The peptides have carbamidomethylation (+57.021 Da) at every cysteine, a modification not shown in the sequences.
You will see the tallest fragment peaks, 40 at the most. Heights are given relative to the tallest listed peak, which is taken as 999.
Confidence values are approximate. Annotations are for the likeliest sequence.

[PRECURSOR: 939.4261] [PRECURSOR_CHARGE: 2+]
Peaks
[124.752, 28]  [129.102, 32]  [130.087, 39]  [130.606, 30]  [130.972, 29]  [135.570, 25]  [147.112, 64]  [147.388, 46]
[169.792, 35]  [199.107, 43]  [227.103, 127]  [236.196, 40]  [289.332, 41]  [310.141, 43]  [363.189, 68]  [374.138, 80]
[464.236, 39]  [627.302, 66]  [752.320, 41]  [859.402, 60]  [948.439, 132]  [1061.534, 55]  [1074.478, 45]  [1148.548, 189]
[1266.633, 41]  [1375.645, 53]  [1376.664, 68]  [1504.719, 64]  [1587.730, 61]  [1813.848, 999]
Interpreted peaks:
129.102  y1-H2O
130.087  y1-NH3
147.112  y1
199.107  a2
227.103  b2
310.141  b3-CH4SO
363.189  y3
374.138  b3
464.236  y4
627.302  y5
948.439  y8
1074.478  b10-CH4SO
1148.548  y10
1504.719  y13
Matches:
- PEM[+15.9949]ENLSIGEIYTSEK and a sodium ion in place of a proton (+21.982 Da), position not fixed by the fragments (strong)
From protein: Asparagine--tRNA ligase, cytoplasmic (LOC113503013, A0A7E5WIQ6); Measured neutral mass: 1876.838 Da

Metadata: The study covers Spodoptera frugiperda and Trichoplusia ni. Conditions of this sample: strain: High Five; material: cells; extract: tryptic peptides, high pH reversed-phase prefractionated; method: MaxQuant Andromeda peak list, HCD FTMS. Protein digestion was performed with trypsin. Peaks come from MaxQuant's processed lists, in which most multiply charged fragments are given as 1+.